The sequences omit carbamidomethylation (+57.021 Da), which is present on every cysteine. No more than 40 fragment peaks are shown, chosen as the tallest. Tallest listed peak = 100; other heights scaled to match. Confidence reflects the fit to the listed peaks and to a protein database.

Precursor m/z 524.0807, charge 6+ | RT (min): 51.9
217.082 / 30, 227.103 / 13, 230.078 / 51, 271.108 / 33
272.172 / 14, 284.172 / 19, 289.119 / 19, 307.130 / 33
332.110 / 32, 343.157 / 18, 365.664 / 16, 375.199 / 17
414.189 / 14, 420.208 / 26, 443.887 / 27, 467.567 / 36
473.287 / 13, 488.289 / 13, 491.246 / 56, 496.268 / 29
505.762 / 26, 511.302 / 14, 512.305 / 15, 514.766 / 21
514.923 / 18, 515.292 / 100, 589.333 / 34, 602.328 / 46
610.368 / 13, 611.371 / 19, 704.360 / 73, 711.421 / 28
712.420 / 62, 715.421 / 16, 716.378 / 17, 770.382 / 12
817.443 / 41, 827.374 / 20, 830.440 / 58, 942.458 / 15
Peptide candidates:
1. ASHLAQYHAAAHAAAAAPEESWAPHGHGWH	0.60
2. something else	0.40
Fragment ions: {"y6++": 365.66, "y7++": 414.19, "b12+++": 420.21, "b13+++": 443.89, "b14+++": 467.57, "b15+++": 491.25, "b16+++": 514.92, "y7+": 827.37}
Likely co-fragmented peptide: NDLDTLAER (2+, m/z 523.76): b2+ 230.08, y3+ 375.20, y5+ 589.33, y6+ 704.36, y7+ 817.44

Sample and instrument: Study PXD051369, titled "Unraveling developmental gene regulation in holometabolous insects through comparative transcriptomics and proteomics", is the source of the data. Species of origin: Bombyx mori. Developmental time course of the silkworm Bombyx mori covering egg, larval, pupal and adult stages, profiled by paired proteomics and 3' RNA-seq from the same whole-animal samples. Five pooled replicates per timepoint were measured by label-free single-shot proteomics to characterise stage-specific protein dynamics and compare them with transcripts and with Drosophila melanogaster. Sample conditions: material: whole animal; time: pupa, day 3 post-pupation; stage: pupa. The digest was prepared with trypsin. The mass spectrometer used was Orbitrap Exploris 480, with HCD as the fragmentation method.